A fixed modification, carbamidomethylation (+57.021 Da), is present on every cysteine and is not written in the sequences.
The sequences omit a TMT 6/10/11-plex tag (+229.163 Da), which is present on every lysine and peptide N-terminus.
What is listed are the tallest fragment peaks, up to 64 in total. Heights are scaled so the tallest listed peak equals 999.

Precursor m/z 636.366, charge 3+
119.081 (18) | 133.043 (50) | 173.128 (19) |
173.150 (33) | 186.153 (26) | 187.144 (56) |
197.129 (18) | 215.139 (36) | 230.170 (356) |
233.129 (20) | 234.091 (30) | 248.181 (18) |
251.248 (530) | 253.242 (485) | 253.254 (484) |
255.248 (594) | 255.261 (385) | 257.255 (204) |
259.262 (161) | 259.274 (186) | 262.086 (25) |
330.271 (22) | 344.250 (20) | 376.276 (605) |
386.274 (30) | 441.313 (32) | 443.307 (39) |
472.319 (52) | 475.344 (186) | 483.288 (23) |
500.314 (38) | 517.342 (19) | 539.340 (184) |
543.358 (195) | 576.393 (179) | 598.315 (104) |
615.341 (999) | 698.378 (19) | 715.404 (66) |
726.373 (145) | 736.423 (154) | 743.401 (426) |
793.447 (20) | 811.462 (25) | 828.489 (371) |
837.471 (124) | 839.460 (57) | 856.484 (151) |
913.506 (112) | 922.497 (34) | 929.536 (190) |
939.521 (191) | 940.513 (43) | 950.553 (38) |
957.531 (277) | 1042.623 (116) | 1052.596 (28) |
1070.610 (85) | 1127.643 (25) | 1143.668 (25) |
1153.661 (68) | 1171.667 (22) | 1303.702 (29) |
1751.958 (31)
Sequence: RNDQITLTCTVK, probability 0.99
Molecular formula: C75[13C]8H145N21[15N]2O25S; Backbone bonds with an ion: 11 of 11; Protein match: Ig-like domain-containing protein (MGAL_10B075943, A0A8B6EV46); Position in protein: 45-56; Protein's organism: Mytilus galloprovincialis; Neutral mass: 1906.076 Da; Residues whose order the peaks leave open: none
Interpreted peaks:
  133.043 Imm-C(cam)
  187.144 internal IT-CO
  197.129 internal IT-H2O
  215.139 internal IT
  230.170 cleaved tag
  234.091 internal TC-CO
  262.086 internal TC
  376.276 y1
  386.274 b1
  472.319 a2
  475.344 y2
  483.288 b2-NH3
  500.314 b2
  576.393 y3
  598.315 b3-NH3
  615.341 b3
  715.404 a4
  726.373 b4-NH3
  736.423 y4
  743.401 b4
  828.489 a5
  837.471 y5
  839.460 b5-NH3
  856.484 b5
  929.536 a6
  939.521 b6-H2O
  940.513 b6-NH3
  950.553 y6
  957.531 b6
  1042.623 a7
  1052.596 b7-H2O
  1070.610 b7
  1143.668 a8
  1153.661 b8-H2O
  1171.667 b8

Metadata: The sample was taken from Mytilus galloprovincialis. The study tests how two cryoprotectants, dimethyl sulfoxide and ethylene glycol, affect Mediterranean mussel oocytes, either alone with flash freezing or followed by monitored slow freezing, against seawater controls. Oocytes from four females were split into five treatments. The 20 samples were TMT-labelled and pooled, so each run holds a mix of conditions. Recorded for this sample: material: oocytes; multiplexed conditions: seawater control, DMSO 1.5 M, ethylene glycol 1.5 M, each cryoprotectant with flash freezing or monitored slow freezing; fraction: 6. The digest was prepared with trypsin. Spectrometer: LTQ Orbitrap Elite.